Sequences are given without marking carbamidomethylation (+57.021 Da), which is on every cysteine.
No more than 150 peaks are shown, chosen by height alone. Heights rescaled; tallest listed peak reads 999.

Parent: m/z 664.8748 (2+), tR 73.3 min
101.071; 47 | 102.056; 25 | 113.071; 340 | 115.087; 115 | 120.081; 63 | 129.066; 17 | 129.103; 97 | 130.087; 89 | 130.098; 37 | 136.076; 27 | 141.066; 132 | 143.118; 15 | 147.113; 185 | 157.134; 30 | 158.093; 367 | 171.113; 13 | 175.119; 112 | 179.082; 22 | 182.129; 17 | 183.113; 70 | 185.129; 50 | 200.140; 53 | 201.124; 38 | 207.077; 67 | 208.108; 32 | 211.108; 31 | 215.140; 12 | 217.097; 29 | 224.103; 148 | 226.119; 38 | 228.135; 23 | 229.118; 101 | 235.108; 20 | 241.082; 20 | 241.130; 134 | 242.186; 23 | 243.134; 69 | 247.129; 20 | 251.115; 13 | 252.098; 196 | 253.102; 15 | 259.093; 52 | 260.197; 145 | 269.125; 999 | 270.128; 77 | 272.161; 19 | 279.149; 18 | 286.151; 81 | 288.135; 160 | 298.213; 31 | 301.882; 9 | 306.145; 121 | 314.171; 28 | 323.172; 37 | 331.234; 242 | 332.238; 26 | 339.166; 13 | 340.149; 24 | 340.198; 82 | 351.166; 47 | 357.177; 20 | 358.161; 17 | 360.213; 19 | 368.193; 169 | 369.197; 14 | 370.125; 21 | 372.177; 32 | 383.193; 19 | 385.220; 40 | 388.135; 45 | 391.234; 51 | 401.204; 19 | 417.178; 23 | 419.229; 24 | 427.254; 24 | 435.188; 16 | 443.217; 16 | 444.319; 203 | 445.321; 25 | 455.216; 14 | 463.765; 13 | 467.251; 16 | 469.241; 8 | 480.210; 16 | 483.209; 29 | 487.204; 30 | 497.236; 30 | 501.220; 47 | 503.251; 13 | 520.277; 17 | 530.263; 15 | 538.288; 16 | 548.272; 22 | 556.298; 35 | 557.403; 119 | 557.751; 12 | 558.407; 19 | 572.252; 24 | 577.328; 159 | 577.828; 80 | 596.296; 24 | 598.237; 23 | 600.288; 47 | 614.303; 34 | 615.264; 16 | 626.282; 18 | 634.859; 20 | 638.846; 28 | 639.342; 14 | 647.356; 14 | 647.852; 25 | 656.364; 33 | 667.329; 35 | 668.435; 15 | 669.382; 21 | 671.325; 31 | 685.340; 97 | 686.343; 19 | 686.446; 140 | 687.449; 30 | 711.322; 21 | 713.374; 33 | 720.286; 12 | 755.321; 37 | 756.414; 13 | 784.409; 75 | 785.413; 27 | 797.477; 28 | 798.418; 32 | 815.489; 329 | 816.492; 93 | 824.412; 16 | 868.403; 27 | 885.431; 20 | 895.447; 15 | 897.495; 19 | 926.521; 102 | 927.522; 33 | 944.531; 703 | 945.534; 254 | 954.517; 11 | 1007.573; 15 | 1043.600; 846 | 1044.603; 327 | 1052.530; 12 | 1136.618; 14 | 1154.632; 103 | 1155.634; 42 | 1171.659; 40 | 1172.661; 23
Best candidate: R(+0.98)QVEEEILALK - 99%
Theoretical neutral mass: 1327.7347 Da
Intensity explained: 65%
Bonds covered: 10 of 10
Source protein: Plectin (PLEC, Q15149)
Position in protein: 2058-2068
Observed mass: 1327.735 Da
Matched peaks: 147.113 -> y(1), 260.197 -> y(2), 331.234 -> y(3), 444.319 -> y(4), 557.403 -> y(5), 686.446 -> y(6), 815.489 -> y(7), 944.531 -> y(8), 1043.600 -> y(9), 1171.659 -> y(10), 286.151 -> b(2), 385.220 -> b(3), 885.431 -> b(7), 443.217 -> b(7)²⁺, 129.103 -> y(1)-H2O, 130.087 -> y(1)-NH3, 242.186 -> y(2)-H2O, 668.435 -> y(6)-H2O, 797.477 -> y(7)-H2O, 926.521 -> y(8)-H2O, 463.765 -> y(8)-H2O²⁺, 1154.632 -> y(10)-NH3, 577.328 -> y(10)-H2O²⁺, 269.125 -> b(2)-NH3, 368.193 -> b(3)-NH3, 497.236 -> b(4)-NH3, 626.282 -> b(5)-NH3, 755.321 -> b(6)-NH3, 868.403 -> b(7)-NH3, 1052.530 -> b(9)-NH3, 130.098 -> a(1), 656.364 -> parent-NH3²⁺, 157.134 -> LA-CO internal, 185.129 -> LA internal, 200.140 -> QV-CO internal, 201.124 -> VE-CO internal, 211.108 -> VE-H2O internal, 215.140 -> EI-CO internal, 228.135 -> QV internal, 229.118 -> VE internal, 241.082 -> EE-H2O internal, 243.134 -> EI internal, 259.093 -> EE internal, 298.213 -> ILA internal, 339.166 -> QVE-H2O internal, 340.149 -> VEE-H2O internal, 357.177 -> QVE internal, 358.161 -> VEE internal, 370.125 -> EEE-H2O internal, 372.177 -> EEI internal, 388.135 -> EEE internal, 427.254 -> EILA internal, 487.204 -> VEEE internal, 501.220 -> EEEI internal, 101.071 -> imm Q, 102.056 -> imm E, 270.128 -> b(2)-NH3 M+1, 332.238 -> y(3) M+1, 369.197 -> b(3)-NH3 M+1, 445.321 -> y(4) M+1, 558.407 -> y(5) M+1, 577.828 -> y(10)-H2O²⁺ M+1, 687.449 -> y(6) M+1, 816.492 -> y(7) M+1, 927.522 -> y(8)-H2O M+1, 945.534 -> y(8) M+1, 1044.603 -> y(9) M+1, 1155.634 -> y(10)-NH3 M+1, 1172.661 -> y(10) M+1

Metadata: organism=Homo sapiens. Sample conditions: material: saliva; clinical group: healthy; fraction: 2. The sample was digested using trypsin. Tandem mass spectra were obtained by HCD.